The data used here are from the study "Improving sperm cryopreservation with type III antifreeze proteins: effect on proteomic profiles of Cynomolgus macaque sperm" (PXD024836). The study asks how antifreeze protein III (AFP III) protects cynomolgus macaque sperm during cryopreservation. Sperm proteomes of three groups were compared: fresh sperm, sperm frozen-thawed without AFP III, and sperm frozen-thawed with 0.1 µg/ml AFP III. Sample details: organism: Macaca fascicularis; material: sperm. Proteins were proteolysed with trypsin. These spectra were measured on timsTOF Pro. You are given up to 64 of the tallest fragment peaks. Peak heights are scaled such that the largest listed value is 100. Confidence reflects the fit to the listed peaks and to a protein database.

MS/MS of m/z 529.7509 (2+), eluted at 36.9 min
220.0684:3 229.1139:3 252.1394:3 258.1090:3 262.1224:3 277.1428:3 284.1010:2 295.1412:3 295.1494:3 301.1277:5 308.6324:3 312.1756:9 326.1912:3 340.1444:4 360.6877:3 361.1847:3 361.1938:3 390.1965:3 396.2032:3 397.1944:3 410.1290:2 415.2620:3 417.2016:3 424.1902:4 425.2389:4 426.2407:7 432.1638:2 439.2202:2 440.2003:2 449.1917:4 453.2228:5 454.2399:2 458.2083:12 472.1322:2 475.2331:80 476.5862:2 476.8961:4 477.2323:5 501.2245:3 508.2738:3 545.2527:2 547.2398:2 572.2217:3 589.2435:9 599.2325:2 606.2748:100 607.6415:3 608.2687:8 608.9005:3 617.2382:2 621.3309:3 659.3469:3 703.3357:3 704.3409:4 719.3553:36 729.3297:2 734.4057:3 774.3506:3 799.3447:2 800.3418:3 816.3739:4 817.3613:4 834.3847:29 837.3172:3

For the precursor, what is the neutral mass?
1057.487 Da = 2 × (m/z − 1.00728).

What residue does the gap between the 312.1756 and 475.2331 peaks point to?
The match is tyrosine (Y): gap 163.0575, residue mass 163.0633.

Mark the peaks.
y2 312.1756
y3 475.2331
y4 606.2748
y5 719.3553
y6 834.3847
b3 340.1444
b4 453.2228
y2-NH3 295.1494
y3-NH3 458.2083
y4-NH3 589.2435
y6-H2O 816.3739
y6-NH3 817.3613
b6-H2O 729.3297
ID internal 229.1139
YH internal 301.1277
MYH internal 432.1638

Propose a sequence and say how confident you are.
(pyro)-QIDLMYHR
Probability correct: 99%

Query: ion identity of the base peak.
The ion y4 gives the peak at m/z 606.2748; it corresponds to the last 4 residues (MYHR), charge 1+.

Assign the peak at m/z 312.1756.
Peak at m/z 312.1756, assigned y2: the last 2 residues (HR), charge 1+.